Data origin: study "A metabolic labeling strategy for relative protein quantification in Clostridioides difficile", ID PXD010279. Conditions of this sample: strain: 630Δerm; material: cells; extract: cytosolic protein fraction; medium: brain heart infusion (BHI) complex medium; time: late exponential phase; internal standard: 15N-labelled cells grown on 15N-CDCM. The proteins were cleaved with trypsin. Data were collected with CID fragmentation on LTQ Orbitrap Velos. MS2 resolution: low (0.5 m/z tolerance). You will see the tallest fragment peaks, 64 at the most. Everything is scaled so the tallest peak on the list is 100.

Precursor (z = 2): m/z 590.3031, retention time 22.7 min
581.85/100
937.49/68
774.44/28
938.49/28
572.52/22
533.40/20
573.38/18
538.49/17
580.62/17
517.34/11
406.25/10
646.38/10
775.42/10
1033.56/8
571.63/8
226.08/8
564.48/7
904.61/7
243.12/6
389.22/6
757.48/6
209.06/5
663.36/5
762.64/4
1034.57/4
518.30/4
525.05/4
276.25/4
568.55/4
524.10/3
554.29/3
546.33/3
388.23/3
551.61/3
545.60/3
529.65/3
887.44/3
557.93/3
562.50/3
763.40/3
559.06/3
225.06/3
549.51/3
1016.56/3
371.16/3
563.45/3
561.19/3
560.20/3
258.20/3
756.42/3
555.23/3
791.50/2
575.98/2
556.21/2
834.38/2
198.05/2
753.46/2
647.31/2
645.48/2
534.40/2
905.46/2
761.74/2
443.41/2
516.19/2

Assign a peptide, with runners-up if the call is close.
NKYQEQIEK
Posterior probability: 0.99

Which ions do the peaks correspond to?
226.08 (b2-NH3); 243.12 (b2); 258.20 (y2-H2O); 276.25 (y2); 388.23 (b3-H2O); 406.25 (b3); 517.34 (y4); 518.30 (y4 iso1); 533.40 (y8++); 646.38 (y5); 647.31 (y5 iso1); 663.36 (b5); 756.42 (y6-H2O); 757.48 (y6-NH3); 774.44 (y6); 775.42 (y6 iso1); 791.50 (b6); 887.44 (b7-NH3); 904.61 (b7); 905.46 (b7 iso1); 937.49 (y7); 938.49 (y7 iso1); 1016.56 (b8-NH3); 1033.56 (b8); 1034.57 (b8 iso1)

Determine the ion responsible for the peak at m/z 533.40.
At m/z 533.40 the ion is y8++, which denotes the last 8 residues (KYQEQIEK), charge 2+.

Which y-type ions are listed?
y2, y4, y5, y6, y7 and y8.

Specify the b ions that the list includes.
b2, b3, b5, b6, b7 and b8.